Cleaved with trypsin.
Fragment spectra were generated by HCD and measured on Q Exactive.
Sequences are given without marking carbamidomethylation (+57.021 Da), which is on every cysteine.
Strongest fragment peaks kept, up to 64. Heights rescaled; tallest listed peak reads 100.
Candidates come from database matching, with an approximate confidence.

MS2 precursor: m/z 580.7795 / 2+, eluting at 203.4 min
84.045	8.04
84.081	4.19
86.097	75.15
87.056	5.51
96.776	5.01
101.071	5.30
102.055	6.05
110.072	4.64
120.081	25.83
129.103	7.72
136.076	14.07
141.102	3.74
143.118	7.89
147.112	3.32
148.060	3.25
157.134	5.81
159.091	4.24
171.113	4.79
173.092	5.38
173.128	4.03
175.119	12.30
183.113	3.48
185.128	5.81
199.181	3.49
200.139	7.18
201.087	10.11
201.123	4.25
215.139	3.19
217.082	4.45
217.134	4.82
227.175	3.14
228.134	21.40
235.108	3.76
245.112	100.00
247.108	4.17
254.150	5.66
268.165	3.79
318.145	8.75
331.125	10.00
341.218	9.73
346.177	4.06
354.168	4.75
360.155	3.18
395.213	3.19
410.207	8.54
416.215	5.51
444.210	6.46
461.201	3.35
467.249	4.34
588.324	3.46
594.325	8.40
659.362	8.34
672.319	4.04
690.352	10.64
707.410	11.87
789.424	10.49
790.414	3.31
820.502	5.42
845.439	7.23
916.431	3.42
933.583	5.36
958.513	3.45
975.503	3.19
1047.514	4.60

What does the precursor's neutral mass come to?
Take the m/z, subtract 1.00728, multiply what remains by 2, and you get 1159.544 Da.

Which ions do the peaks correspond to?
148.06 y1 +E | 245.11 y2 +P | 217.08 b2 +TD | 331.13 b3 +N | 444.21 b4 +L | 672.32 b6 +LD | 416.22 a4 | 199.18 int LL-CO | 200.14 int NL-CO | 227.18 int LL | 228.13 int NL | 341.22 int NLL | 360.16 int DPF | 84.05 Imm-E-H2O | 86.10 Imm-L/I | 87.06 Imm-N | 102.06 Imm-E | 120.08 Imm-F

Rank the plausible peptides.
TDNLLDPFPE [0.99]